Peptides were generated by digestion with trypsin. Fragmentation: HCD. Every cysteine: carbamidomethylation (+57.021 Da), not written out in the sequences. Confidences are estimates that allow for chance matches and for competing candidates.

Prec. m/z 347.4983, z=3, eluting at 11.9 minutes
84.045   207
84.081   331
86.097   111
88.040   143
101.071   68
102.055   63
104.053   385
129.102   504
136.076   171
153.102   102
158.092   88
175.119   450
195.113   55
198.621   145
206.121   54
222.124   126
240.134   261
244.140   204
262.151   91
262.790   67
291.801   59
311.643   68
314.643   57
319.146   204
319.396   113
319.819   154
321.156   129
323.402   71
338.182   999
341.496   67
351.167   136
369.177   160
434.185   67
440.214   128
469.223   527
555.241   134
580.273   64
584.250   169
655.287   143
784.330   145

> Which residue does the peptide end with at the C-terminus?
R, arginine.

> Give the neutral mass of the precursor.
1039.473 Da, the result of (m/z minus 1.00728) times 3.

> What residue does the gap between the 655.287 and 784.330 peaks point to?
The distance between the peaks is 129.043, which fits the residue mass of glutamate (E), 129.043.

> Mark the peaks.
[(175.119, "y1+ +R"), (338.182, "y2+ +Y"), (469.223, "y3+ +M"), (584.250, "y4+ +D"), (655.287, "y5+ +A"), (784.330, "y6+ +E"), (158.092, "y1-NH3+"), (321.156, "y2-NH3+"), (319.146, "y5-H2O++"), (240.134, "b2-NH3+"), (369.177, "b3-NH3+"), (440.214, "b4-NH3+"), (555.241, "b5-NH3+"), (101.071, "a1+"), (341.496, "parent-H2O+++"), (84.045, "imm. E-H2O"), (84.081, "imm. K-NH3"), (88.040, "imm. D"), (102.055, "imm. E"), (104.053, "imm. M"), (136.076, "imm. Y")]

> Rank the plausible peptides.
1) QKEADMYR | very high

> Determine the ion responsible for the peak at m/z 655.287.
The peak at m/z 655.287 belongs to y5+, i.e. the last 5 residues (ADMYR), charge 1+.

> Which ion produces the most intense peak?
For m/z 338.182, the assignment is y2+: the last 2 residues (YR), charge 1+.